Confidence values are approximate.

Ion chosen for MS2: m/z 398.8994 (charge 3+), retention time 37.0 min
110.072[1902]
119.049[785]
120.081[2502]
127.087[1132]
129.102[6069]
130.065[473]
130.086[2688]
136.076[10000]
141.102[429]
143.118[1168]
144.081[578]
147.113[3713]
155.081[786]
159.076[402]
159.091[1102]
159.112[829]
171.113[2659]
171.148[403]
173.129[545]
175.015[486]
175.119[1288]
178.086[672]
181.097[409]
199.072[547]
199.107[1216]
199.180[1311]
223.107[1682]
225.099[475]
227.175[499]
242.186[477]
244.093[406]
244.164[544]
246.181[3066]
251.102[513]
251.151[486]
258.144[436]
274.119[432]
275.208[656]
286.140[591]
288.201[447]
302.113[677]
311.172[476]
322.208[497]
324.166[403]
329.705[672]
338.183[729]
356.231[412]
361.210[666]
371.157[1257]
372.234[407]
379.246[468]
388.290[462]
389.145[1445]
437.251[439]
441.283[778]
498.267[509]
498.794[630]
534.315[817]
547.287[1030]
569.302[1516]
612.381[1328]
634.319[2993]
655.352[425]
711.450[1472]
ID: (+26.02)-TADGIVSHLKK 85%
Modified residues: an acetaldehyde adduct on the N-terminus | Monoisotopic mass: 1193.6768 Da | Precursor mass error: -0.4 ppm | Matched intensity: 39% | Bonds covered: 9 of 10 | Taxon: Homo sapiens
Fragment ions: 110.072 [immonium H], 129.102 [y1-H2O], 130.086 [y1-NH3], 147.113 [y1], 171.113 [a2], 181.097 [b2-H2O], 199.107 [b2], 244.093 [ADG internal], 275.208 [y2], 286.140 [a3], 324.166 [VSH internal], 338.183 [SHL internal], 356.231 [y6^2], 371.157 [b4], 379.246 [HLK internal], 388.290 [y3], 437.251 [IVSH internal], 441.283 [y8^2], 498.794 [y9^2], 534.315 [y10^2], 612.381 [y5], 711.450 [y6]

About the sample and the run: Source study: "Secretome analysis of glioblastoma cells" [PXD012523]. The biological material was derived from Homo sapiens. Experimental condition: strain: LN308 glioblastoma cell line; material: conditioned medium (secretome); medium: serum-free DMEM; extract: ethanol-precipitated proteins, tryptic digest. The enzyme used for digestion was trypsin. Note that the data were acquired on Q Exactive with HCD fragmentation.